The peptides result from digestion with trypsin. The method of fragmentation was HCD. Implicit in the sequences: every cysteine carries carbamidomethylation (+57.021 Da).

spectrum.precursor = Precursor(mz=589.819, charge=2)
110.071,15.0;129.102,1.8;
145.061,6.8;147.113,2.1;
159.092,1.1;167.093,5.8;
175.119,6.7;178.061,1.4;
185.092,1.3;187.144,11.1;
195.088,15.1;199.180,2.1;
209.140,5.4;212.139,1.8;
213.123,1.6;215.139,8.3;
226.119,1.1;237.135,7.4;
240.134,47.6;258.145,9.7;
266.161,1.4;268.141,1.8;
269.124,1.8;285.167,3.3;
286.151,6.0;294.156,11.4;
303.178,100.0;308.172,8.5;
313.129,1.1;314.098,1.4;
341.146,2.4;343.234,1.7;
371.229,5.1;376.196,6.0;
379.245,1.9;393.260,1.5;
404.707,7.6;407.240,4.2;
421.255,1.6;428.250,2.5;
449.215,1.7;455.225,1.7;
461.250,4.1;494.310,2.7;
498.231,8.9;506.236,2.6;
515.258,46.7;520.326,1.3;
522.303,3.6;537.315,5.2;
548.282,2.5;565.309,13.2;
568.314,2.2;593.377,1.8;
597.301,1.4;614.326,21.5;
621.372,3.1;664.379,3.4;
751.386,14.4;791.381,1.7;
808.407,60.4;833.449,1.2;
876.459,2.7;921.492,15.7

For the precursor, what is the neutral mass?
(m/z − 1.00728) × 2 = 1177.623 Da.

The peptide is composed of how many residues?
Number of residues: 10.

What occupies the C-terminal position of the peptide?
Residue: arginine (R).

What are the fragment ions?
y1 175.12
y2 303.18
y4 515.26
y5 614.33
y6 751.39
y6++ 376.20
y7 808.41
y7++ 404.71
y8 921.49
y8++ 461.25
b1 145.06
b2 258.15
b3 371.23
b4 428.25
b5 565.31
b6 664.38
b8 876.46
y2-H2O 285.17
y2-NH3 286.15
y4-NH3 498.23
y5-NH3 597.30
y7-NH3 791.38
b2-H2O 240.13
a3 343.23
a5 537.32
internal-GH-CO 167.09
internal-GH 195.09
internal-HV-CO 209.14
internal-HV 237.14
internal-GHV 294.16
internal-IGH 308.17
internal-PDQ 341.15
internal-IGHV 407.24
internal-LIGH 421.26
internal-HVPD 449.22
immonium H 110.07

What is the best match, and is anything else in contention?
[+43.0058]-TLIGHVPDQR
How sure: very strong, 99%

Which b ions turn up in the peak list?
b1, b2, b3, b4, b5, b6 and b8.

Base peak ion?
It is y2 at m/z 303.178: the last 2 residues (QR), charge 1+.

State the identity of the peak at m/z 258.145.
m/z 258.145 is due to b2, that is, the first 2 residues (TL), charge 1+.

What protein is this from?
Phosphoenolpyruvate carboxykinase [GTP], mitochondrial (PCK2, Q16822), residues 235 to 244.